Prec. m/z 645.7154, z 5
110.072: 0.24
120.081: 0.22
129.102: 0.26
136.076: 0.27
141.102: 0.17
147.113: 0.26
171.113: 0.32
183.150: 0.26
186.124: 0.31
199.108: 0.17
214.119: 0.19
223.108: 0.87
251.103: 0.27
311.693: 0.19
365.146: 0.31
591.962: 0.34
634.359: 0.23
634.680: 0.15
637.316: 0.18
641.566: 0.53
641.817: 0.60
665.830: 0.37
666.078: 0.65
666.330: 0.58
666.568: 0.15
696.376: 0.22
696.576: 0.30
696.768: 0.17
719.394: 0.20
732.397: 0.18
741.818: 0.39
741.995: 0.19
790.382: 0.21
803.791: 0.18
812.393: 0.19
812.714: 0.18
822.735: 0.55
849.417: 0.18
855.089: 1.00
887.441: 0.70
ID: SYNVTPPPIEESHPYFHEIYSDRRYK, probability 90%
Error: +1.3 ppm
Taxon: Mus musculus
Neutral mass: 3223.541 Da
Stretches of unproven order: S1-Y2, V4-P6, I9-H13, P14-D22, R23-Y25
Peaks accounted for:
y20^3	855.089
a2	223.108
y13^2	887.441
y19^3	822.735
y13^3	591.962
internal TP-CO	171.113
internal NV-CO	186.124
b3	365.146
imm. Y	136.076
b2	251.103
y1-H2O	129.102
y1	147.113
imm. H	110.072
imm. F	120.081
y18^3	790.382
y5-H2O	719.394
internal NV	214.119
y4^2	311.693
internal TP	199.108

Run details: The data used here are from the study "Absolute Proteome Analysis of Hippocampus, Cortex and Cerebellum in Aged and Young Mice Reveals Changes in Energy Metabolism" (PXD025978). Sampled organism(s): Mus musculus. Conditions of this sample: strain: C57BL/10J; extract: SDS lysate, MED FASP LysC and trypsin digest. The proteins underwent trypsin digestion. The spectra come from Q Exactive HF, and fragmentation was by HCD.